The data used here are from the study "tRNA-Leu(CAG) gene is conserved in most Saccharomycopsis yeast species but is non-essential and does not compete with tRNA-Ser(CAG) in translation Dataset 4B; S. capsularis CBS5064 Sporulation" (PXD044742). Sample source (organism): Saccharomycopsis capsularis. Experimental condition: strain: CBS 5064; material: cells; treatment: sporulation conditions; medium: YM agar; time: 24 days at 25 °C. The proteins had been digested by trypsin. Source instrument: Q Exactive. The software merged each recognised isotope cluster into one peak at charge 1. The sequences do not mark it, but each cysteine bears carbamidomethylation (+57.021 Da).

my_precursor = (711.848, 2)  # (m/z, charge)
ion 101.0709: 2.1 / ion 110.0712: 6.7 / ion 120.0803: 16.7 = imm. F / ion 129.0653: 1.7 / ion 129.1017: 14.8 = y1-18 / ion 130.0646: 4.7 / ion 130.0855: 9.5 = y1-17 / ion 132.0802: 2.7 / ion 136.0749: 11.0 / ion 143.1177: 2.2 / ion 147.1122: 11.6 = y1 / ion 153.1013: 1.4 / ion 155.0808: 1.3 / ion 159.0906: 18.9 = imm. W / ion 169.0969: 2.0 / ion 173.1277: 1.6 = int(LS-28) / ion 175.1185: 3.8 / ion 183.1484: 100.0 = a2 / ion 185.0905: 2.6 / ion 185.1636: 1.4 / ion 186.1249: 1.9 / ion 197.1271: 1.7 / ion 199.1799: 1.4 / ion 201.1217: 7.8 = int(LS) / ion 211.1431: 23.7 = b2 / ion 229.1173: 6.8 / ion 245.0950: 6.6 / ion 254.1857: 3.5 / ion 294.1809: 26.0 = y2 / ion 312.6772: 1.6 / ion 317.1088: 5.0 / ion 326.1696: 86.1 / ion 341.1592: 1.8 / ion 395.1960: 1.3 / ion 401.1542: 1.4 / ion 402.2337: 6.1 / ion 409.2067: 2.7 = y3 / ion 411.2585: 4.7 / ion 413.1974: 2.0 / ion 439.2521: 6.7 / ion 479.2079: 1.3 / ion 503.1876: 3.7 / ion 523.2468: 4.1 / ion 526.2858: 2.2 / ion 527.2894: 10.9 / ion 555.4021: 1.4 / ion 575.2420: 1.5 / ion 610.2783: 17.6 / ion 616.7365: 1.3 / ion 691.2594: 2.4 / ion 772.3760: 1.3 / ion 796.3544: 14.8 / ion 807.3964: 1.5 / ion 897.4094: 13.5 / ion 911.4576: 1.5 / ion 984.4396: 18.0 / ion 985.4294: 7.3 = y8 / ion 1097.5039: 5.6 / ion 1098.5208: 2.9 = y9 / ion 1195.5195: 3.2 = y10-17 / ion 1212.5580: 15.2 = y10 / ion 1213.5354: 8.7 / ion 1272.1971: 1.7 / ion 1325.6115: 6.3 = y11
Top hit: PLNLSSWSEDFK 99%
Modified residues: none | Chemical formula: C65H95N15O21 | Calculated monoisotopic mass: 1421.6827 Da | Intensity explained: 48% | Bonds covered: 7 of 11 | Protein match: Homoserine dehydrogenase (DASC09_036520, A0AAV5QNE3)